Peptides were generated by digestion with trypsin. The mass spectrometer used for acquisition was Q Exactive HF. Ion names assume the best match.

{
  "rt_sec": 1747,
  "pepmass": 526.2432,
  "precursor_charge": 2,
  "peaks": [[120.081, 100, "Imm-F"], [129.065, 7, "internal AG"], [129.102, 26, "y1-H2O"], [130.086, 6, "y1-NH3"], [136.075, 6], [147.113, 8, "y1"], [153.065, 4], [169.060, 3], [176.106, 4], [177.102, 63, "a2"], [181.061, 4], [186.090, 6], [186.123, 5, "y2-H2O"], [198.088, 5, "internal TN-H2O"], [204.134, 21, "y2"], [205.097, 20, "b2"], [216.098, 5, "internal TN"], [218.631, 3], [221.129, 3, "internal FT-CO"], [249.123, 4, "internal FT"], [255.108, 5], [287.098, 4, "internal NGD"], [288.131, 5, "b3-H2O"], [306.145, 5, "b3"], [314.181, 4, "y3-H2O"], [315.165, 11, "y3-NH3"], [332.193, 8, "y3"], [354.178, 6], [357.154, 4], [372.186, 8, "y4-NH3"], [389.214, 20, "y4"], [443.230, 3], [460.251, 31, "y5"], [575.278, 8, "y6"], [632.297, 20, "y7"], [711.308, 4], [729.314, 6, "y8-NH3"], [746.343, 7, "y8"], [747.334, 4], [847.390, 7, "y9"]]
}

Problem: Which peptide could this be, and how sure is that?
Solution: GFTNGDAGQGK, probability 99%